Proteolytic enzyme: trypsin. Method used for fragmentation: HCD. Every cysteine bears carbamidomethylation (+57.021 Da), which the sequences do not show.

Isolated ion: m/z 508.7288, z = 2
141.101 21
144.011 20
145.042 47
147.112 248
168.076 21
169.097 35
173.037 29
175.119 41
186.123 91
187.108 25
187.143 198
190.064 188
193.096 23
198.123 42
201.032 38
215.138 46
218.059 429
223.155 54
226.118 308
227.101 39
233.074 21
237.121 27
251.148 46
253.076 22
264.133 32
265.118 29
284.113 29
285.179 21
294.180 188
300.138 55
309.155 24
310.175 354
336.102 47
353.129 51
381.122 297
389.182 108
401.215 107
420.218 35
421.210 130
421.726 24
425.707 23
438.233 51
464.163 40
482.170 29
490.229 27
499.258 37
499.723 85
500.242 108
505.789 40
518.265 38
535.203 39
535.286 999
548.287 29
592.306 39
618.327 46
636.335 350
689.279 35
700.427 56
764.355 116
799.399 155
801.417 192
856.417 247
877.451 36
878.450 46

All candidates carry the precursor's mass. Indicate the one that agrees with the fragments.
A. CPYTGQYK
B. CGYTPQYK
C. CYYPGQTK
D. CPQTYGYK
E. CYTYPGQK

Candidate B. Matched fragment ions of the b and y series: 4 for A, 10 for B, 2 for C, 3 for D and 3 for E.

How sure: almost certain
Fragment ions: {"y1": 147.112, "y2": 310.175, "y3": 438.233, "y4": 535.286, "y5": 636.335, "y6": 799.399, "y7": 856.417, "b2": 218.059, "b3": 381.122, "b4": 482.170, "y3-NH3": 421.210, "y4-NH3": 518.265, "y5-H2O": 618.327, "b4-H2O": 464.163, "a2": 190.064, "a3": 353.129, "prec-H2O++": 499.723, "internal PQ-CO": 198.123, "internal PQ": 226.118, "internal YT-CO": 237.121, "internal YT": 265.118, "internal PQY": 389.182, "internal YTPQ": 490.229}